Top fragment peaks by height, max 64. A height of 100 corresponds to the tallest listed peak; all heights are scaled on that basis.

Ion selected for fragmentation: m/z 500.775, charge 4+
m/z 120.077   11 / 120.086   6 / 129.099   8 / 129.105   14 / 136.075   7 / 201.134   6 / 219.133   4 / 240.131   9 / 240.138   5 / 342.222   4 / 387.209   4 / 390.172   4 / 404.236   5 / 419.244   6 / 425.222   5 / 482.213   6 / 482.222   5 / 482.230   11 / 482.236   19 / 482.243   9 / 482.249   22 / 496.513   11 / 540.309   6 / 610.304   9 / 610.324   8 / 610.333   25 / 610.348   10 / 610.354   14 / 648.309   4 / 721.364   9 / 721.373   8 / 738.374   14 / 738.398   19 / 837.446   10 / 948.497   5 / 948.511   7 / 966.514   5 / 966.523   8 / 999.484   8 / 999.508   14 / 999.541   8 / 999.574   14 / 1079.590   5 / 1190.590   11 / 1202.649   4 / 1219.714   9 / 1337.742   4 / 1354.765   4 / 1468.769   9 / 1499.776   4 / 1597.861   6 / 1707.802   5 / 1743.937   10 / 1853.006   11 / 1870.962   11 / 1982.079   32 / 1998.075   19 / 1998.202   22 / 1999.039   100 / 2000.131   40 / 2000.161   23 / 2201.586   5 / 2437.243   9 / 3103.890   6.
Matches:
1. KQFKNFQIEVQKGRYS, probability 99%
Modified residues: none
Theoretical neutral mass: 1999.0639 Da
Backbone bonds with an ion: 11 of 15
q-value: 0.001
Protein match: Tyrosine-protein kinase JAK1 (JAK1, P23458)
Precursor neutral mass: 1999.071 Da
Fragment matches:
m/z 120.077   11 "b2-H2O²⁺" / 120.086   6 "unknown" / 129.099   8 "unknown" / 129.105   14 "unknown" / 136.075   7 "immonium Y" / 201.134   6 "unknown" / 219.133   4 "unknown" / 240.131   9 "b2-NH3" / 240.138   5 "unknown" / 342.222   4 "unknown" / 387.209   4 "b3-NH3" / 390.172   4 "unknown" / 404.236   5 "b3" / 419.244   6 "y7²⁺" / 425.222   5 "y3" / 482.213   6 "unknown" / 482.222   5 "unknown" / 482.230   11 "unknown" / 482.236   19 "y4" / 482.243   9 "unknown" / 482.249   22 "unknown" / 496.513   11 "parent-NH3⁴⁺" / 540.309   6 "y9²⁺" / 610.304   9 "unknown" / 610.324   8 "unknown" / 610.333   25 "y5" / 610.348   10 "unknown" / 610.354   14 "unknown" / 648.309   4 "unknown" / 721.364   9 "y6-NH3" / 721.373   8 "unknown" / 738.374   14 "unknown" / 738.398   19 "y6" / 837.446   10 "y7" / 948.497   5 "y8-H2O" / 948.511   7 "unknown" / 966.514   5 "y8" / 966.523   8 "unknown" / 999.484   8 "unknown" / 999.508   14 "unknown" / 999.541   8 "unknown" / 999.574   14 "unknown" / 1079.590   5 "y9" / 1190.590   11 "y10-NH3" / 1202.649   4 "unknown" / 1219.714   9 "unknown" / 1337.742   4 "y11-NH3" / 1354.765   4 "y11" / 1468.769   9 "y12" / 1499.776   4 "unknown" / 1597.861   6 "unknown" / 1707.802   5 "unknown" / 1743.937   10 "y14" / 1853.006   11 "unknown" / 1870.962   11 "unknown" / 1982.079   32 "unknown" / 1998.075   19 "unknown" / 1998.202   22 "unknown" / 1999.039   100 "unknown" / 2000.131   40 "unknown" / 2000.161   23 "unknown" / 2201.586   5 "unknown" / 2437.243   9 "unknown" / 3103.890   6 "unknown".

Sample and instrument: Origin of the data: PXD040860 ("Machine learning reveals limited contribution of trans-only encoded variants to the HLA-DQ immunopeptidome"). The sample is from Homo sapiens. No protease was added before measurement. Note that the instrument was TripleTOF 5600.